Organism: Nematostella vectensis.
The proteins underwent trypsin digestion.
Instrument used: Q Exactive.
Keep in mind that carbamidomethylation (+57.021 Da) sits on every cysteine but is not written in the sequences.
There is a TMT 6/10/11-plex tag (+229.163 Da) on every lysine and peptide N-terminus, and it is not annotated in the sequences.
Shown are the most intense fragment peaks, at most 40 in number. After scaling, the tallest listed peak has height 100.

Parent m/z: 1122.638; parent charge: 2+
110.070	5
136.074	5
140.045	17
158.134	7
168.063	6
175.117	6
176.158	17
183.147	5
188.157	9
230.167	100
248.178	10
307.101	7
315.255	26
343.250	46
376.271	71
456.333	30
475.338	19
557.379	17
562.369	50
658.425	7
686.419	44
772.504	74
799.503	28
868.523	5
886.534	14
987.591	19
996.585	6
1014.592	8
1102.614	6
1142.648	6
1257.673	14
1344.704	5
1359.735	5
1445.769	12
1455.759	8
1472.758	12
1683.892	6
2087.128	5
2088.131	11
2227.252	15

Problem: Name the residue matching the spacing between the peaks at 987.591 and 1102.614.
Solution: For a gap of 115.023, the match is aspartate (D), with residue mass 115.027.

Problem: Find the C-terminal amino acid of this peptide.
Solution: K, that is, lysine.

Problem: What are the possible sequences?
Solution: ILTELSQQDSQPISVK (prob. 0.99)

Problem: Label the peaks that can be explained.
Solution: 376.271: y1; 475.338: y2; 562.369: y3; 772.504: y5; 987.591: y7; 1102.614: y8; 1445.769: y11; 343.250: b1; 456.333: b2; 557.379: b3; 686.419: b4; 799.503: b5; 886.534: b6; 1014.592: b7; 1142.648: b8; 1257.673: b9; 1344.704: b10; 1472.758: b11; 658.425: y4-NH3; 868.523: b6-H2O; 996.585: b7-H2O; 315.255: a1; 230.167: cleaved tag

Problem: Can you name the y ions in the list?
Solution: y1, y2, y3, y5, y7, y8 and y11.